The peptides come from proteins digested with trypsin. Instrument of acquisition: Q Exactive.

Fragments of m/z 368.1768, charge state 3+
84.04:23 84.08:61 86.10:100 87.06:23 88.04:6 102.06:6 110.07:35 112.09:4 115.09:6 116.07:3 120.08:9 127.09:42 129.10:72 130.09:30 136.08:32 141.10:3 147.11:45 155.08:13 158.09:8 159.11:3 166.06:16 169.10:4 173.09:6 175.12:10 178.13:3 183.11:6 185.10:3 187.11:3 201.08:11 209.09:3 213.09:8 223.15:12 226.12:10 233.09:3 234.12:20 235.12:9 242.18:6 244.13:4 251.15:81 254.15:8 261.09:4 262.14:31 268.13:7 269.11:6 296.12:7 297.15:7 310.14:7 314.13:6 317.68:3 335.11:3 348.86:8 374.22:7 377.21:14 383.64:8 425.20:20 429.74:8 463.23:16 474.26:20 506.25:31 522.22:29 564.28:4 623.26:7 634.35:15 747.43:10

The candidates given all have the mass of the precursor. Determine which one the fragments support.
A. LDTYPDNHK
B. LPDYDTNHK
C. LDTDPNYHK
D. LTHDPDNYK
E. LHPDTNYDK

Selected: E, LHPDTNYDK. How many b and y ions does each candidate match? 1 for A, 1 for B, 1 for C, 2 for D and 6 for E.

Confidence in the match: confident, 99%
Ions assigned: 147.11 -> y1+, 262.14 -> y2+, 425.20 -> y3+, 251.15 -> b2+, 463.23 -> b4+, 564.28 -> b5+, 129.10 -> y1-H2O+, 130.09 -> y1-NH3+, 244.13 -> y2-H2O+, 522.22 -> y4-NH3+, 623.26 -> y5-NH3+, 223.15 -> a2+, 213.09 -> int PD, 235.12 -> int HP, 296.12 -> int PDT-H2O, 314.13 -> int PDT, 84.08 -> imm. K-NH3, 86.10 -> imm. L/I, 87.06 -> imm. N, 88.04 -> imm. D, 110.07 -> imm. H, 136.08 -> imm. Y